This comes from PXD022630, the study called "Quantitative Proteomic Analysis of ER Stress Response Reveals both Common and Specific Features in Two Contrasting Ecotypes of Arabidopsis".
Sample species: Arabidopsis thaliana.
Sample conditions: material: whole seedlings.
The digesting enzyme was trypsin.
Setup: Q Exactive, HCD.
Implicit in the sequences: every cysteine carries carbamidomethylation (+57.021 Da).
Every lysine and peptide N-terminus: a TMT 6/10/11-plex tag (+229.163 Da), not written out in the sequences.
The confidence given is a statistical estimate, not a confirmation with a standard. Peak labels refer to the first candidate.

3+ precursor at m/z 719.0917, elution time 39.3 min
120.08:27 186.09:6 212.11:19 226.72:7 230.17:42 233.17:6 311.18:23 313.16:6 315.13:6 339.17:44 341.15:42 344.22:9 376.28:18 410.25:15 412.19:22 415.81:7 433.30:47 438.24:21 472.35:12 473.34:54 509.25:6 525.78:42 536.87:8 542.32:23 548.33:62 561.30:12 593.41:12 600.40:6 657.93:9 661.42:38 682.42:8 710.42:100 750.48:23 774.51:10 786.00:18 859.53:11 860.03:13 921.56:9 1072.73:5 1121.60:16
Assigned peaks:
m/z 376.28: y_1
m/z 433.30: y_2
m/z 548.33: y_3
m/z 661.42: y_4
m/z 774.51: y_5
m/z 344.22: b_1
m/z 542.32: b_3
m/z 710.42: b_5
m/z 1121.60: b_9
m/z 682.42: a_5
m/z 212.11: internal PN
m/z 315.13: internal NEA
m/z 341.15: internal PNE
m/z 412.19: internal APNE
m/z 509.25: internal PAPNE
m/z 120.08: immonium F
m/z 230.17: cleaved tag
Potential peptides:
1. NPTPAPNEALFLLN[+0.9840]GK (confidence 99%)
PTMs: deamidation on N14; Monoisotopic mass: 2154.2091 Da; Precursor error: +20.5 ppm; Share of listed intensity explained: 57%; Backbone bonds with an ion: 9 of 15; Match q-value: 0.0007; Measured neutral mass: 2154.253 Da